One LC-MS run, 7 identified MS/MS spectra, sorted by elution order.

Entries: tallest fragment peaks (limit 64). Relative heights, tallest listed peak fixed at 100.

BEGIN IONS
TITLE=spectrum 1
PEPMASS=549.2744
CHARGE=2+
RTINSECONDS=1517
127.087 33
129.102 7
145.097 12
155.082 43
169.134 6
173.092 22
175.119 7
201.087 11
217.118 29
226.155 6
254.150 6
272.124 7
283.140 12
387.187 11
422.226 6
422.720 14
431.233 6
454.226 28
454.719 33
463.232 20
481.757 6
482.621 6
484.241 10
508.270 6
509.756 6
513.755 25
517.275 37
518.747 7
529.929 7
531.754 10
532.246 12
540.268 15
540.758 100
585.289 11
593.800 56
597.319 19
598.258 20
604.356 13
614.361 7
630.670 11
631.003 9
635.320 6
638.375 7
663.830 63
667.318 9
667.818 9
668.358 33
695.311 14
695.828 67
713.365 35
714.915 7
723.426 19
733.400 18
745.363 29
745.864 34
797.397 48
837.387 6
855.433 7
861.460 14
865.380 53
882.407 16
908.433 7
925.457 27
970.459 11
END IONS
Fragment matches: {"175.12": "y1 +R", "597.32": "y4 +FM[+15.9949]K", "668.36": "y5 +A", "797.40": "y6 +E", "925.46": "y7 +Q", "463.23": "y7^2", "513.76": "y8^2 +T", "173.09": "b2 +AT", "604.36": "y5-CH4SO", "733.40": "y6-CH4SO", "861.46": "y7-CH4SO", "908.43": "y7-NH3", "431.23": "y7-CH4SO^2", "454.23": "y7-H2O^2", "454.72": "y7-NH3^2", "481.76": "y8-CH4SO^2", "155.08": "b2-H2O", "283.14": "b3-H2O", "145.10": "a2", "517.28": "prec-CH4SO^2", "540.27": "prec-H2O^2", "540.76": "prec-NH3^2"}
Peptide: ATQEAFM[+15.9949]KR
Estimated probability: 0.99

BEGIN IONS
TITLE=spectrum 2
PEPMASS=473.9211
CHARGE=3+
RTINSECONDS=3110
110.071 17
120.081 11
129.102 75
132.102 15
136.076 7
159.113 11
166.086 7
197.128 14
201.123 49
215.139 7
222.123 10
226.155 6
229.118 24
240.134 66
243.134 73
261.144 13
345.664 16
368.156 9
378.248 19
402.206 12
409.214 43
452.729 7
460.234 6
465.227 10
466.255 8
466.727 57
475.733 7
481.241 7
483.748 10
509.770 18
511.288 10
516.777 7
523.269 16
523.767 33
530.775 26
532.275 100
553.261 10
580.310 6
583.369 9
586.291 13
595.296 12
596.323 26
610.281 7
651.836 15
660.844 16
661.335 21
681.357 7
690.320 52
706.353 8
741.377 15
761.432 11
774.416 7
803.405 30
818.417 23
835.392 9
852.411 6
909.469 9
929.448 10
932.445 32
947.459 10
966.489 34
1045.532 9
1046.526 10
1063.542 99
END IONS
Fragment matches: {"132.10": "y1 +L", "261.14": "y2 +E", "511.29": "y4 +HI", "741.38": "y6 +TE", "966.49": "y8 +PQ", "483.75": "y8^2", "1063.54": "y9 +P", "532.28": "y9^2", "596.32": "y10^2 +K", "660.84": "y11^2 +E", "229.12": "b2 +VE", "909.47": "b8", "1046.53": "b9 +H", "523.77": "b9^2", "580.31": "b10^2 +I", "243.13": "y2-H2O", "852.41": "y7-NH3", "1045.53": "y9-H2O", "523.27": "y9-H2O^2", "651.84": "y11-H2O^2", "201.12": "a2", "226.16": "internal KP", "368.16": "internal TEH", "481.24": "internal TEHI", "553.26": "internal PPQTE", "690.32": "internal PPQTEH", "706.35": "internal PQTEHI", "110.07": "immonium H"}
Peptide: VEKPPQTEHIEL
Estimated probability: 0.99

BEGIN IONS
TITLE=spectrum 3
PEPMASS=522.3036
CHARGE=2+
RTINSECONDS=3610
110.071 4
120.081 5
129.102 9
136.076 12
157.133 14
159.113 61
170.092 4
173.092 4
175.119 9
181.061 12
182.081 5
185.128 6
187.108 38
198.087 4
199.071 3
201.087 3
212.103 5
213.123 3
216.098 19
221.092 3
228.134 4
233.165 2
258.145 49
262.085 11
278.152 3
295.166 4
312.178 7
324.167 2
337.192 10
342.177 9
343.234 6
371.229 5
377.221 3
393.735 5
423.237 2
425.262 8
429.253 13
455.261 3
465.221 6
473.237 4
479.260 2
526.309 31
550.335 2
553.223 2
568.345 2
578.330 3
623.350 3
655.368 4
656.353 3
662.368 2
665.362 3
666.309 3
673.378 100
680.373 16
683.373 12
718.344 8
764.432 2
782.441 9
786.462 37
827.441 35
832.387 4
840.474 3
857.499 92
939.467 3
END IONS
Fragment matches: {"175.12": "y1 +R", "312.18": "y2 +H", "425.26": "y3 +I", "526.31": "y4 +T", "673.38": "y5 +F", "337.19": "y5^2", "786.46": "y6 +I", "393.74": "y6^2", "857.50": "y7 +A", "429.25": "y7^2", "187.11": "b2 +SV", "258.15": "b3 +A", "371.23": "b4 +I", "655.37": "y5-H2O", "656.35": "y5-NH3", "840.47": "y7-NH3", "159.11": "a2", "343.23": "a4", "157.13": "internal AI-CO", "185.13": "internal AI", "110.07": "immonium H", "120.08": "immonium F"}
Peptide: SVAIFTIHR
Estimated probability: 0.99
Another precursor seems to contribute: SQFGTVTRF [z=2] - b2 216.10, y3 423.24, y5 623.35, y6 680.37, y7 827.44

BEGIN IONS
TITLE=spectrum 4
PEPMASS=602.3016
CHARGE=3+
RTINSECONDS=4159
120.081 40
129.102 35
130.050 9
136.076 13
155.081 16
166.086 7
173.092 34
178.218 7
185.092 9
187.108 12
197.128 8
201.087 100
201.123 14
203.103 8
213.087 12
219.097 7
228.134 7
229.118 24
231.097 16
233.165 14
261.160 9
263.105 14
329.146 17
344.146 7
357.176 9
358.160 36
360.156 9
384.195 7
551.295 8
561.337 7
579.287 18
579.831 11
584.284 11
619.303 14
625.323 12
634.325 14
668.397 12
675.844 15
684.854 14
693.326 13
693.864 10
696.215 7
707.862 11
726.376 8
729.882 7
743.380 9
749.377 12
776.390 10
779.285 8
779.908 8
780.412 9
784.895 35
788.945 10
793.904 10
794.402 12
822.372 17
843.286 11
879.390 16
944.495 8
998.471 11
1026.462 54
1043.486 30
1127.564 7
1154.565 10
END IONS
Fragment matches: {"219.10": "y2 +EA", "201.09": "b2 +AE", "329.15": "b3 +Q", "579.29": "b5 +LH", "693.33": "b6 +N", "822.37": "b7 +E", "879.39": "b8 +G", "1026.46": "b9 +F", "1154.57": "b10 +K", "634.33": "b11^2 +L", "707.86": "b12^2 +F", "743.38": "b13^2 +A", "793.90": "b14^2 +T", "729.88": "y13-H2O^2", "794.40": "y14-NH3^2", "625.32": "b11-H2O^2", "784.90": "b14-H2O^2", "173.09": "a2", "551.30": "a5", "998.47": "a9", "203.10": "internal TE-CO", "213.09": "internal TE-H2O", "231.10": "internal TE", "233.17": "internal LF-CO", "261.16": "internal LF", "120.08": "immonium F"}
Peptide: AEQLHNEGFKLFATEA
Estimated probability: 0.99

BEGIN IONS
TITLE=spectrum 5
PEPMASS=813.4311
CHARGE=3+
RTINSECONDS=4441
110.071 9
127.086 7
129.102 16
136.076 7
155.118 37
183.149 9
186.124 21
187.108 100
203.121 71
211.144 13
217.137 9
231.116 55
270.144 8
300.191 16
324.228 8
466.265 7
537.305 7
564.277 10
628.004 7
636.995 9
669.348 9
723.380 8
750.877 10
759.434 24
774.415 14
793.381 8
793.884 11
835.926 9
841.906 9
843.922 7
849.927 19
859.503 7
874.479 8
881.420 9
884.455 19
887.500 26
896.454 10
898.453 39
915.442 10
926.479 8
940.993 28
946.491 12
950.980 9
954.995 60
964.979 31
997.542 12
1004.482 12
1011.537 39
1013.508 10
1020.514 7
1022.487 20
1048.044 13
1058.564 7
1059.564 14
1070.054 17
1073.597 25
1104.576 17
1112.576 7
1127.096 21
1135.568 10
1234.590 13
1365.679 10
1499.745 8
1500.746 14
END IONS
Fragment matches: {"187.11": "y2 +PA", "300.19": "y3 +I", "1073.60": "y10", "537.31": "y10^2", "1048.04": "y19^2", "1104.58": "y20^2 +I", "231.12": "b2 +VM", "1365.68": "b12", "896.45": "b16^2", "964.98": "b17^2 +H", "1013.51": "b18^2 +P", "1070.05": "b19^2 +I", "946.49": "y17-NH3^2", "1234.59": "b11-H2O", "203.12": "a2", "183.15": "internal LP-CO", "211.14": "internal LP", "324.23": "internal PII", "564.28": "internal PTLDH", "110.07": "immonium H"}
Peptide: VMIGENVDEKHLPTLDHPIIPA
Estimated probability: 0.90

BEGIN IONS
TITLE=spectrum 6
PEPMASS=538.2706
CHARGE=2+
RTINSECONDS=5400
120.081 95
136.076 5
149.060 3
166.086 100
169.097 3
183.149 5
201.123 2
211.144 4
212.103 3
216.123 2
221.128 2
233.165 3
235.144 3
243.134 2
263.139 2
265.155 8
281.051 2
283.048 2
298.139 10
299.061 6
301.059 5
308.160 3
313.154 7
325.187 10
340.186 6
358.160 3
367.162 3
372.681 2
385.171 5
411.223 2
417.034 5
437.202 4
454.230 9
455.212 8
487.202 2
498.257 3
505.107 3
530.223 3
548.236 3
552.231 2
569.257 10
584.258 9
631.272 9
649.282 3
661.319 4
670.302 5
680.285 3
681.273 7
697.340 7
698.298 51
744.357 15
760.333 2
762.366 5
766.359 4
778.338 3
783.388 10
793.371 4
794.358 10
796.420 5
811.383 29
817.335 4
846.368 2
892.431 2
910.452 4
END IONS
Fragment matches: {"166.09": "y1 +F", "265.16": "y2 +V", "212.10": "b2 +NP", "325.19": "b3 +I", "454.23": "b4 +E", "569.26": "b5 +D", "698.30": "b6 +E", "811.38": "b7 +L", "910.45": "b8 +V", "308.16": "b3-NH3", "437.20": "b4-NH3", "552.23": "b5-NH3", "680.29": "b6-H2O", "681.27": "b6-NH3", "793.37": "b7-H2O", "794.36": "b7-NH3", "670.30": "a6", "783.39": "a7", "183.15": "internal PI-CO", "211.14": "internal PI", "243.13": "internal IE", "340.19": "internal PIE", "358.16": "internal IED", "455.21": "internal PIED", "487.20": "internal IEDE", "584.26": "internal PIEDE", "697.34": "internal PIEDEL", "120.08": "immonium F"}
Peptide: NPIEDELVF
Estimated probability: 0.99

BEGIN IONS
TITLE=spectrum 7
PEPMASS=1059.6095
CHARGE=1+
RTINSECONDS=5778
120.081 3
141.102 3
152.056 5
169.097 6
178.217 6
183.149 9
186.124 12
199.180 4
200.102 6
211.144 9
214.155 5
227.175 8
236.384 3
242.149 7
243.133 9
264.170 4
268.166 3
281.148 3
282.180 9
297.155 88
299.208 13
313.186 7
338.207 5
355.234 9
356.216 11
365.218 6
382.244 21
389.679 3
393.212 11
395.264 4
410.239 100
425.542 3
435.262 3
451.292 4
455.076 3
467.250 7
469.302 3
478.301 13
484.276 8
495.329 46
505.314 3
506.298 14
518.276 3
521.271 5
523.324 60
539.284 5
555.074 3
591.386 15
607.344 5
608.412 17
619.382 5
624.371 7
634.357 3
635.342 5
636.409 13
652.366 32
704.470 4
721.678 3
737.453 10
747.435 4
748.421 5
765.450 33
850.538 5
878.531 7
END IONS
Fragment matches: {"211.14": "b2 +LP", "282.18": "b3 +A", "410.24": "b4 +Q", "523.32": "b5 +L", "636.41": "b6 +L", "765.45": "b7 +E", "878.53": "b8 +L", "393.21": "b4-NH3", "505.31": "b5-H2O", "506.30": "b5-NH3", "619.38": "b6-NH3", "747.44": "b7-H2O", "748.42": "b7-NH3", "183.15": "a2", "382.24": "a4", "495.33": "a5", "608.41": "a6", "737.45": "a7", "850.54": "a8", "297.16": "internal PAQ", "313.19": "internal AQL", "338.21": "internal LLE-H2O", "355.23": "internal QLL", "356.22": "internal LLE", "469.30": "internal LLEL", "484.28": "internal QLLE", "652.37": "internal PAQLLE"}
Peptide: LPAQLLELY
Estimated probability: 0.99

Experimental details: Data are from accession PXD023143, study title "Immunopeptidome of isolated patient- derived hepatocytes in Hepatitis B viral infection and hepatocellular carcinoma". Species: Homo sapiens. The sample: extract: HLA-I bound peptides (immunoprecipitation). The analysis was done without digesting the sample with a protease. Fragmentation was carried out by HCD, with Orbitrap Fusion Lumos as the instrument.